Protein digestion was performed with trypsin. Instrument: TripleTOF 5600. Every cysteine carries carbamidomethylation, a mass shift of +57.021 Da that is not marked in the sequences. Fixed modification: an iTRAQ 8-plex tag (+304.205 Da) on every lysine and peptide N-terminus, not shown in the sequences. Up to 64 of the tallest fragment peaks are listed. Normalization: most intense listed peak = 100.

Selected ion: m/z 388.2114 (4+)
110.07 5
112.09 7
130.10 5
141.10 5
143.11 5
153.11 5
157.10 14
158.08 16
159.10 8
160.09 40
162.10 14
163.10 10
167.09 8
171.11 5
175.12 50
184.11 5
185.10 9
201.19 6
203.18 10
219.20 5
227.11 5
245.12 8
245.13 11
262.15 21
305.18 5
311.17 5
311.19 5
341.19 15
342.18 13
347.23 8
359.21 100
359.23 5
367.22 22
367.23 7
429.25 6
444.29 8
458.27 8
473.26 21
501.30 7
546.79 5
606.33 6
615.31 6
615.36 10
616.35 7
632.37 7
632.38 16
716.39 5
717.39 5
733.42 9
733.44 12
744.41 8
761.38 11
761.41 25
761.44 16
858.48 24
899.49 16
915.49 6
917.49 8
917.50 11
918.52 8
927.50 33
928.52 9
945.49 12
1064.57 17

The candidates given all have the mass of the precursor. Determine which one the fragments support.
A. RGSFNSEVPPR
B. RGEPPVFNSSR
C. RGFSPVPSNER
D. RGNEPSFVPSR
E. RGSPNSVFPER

D; RGNEPSFVPSR. Looking at matched b and y ions, we get 2 for A, 2 for B, 1 for C, 10 for D and 2 for E.

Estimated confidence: 99%
Assignments: 112.09 -> immonium R-NH3, 175.12 -> y1, 245.13 -> y2-NH3, 262.15 -> y2, 341.19 -> y3-H2O, 342.18 -> y3-NH3, 359.21 -> y3, 458.27 -> y4, 473.26 -> b6^2, 501.30 -> b2-NH3, 546.79 -> b7^2, 615.31 -> internal-PSFVPS, 615.36 -> b3-NH3, 632.38 -> b3, 761.41 -> b4, 858.48 -> b5, 927.50 -> b6-H2O, 945.49 -> b6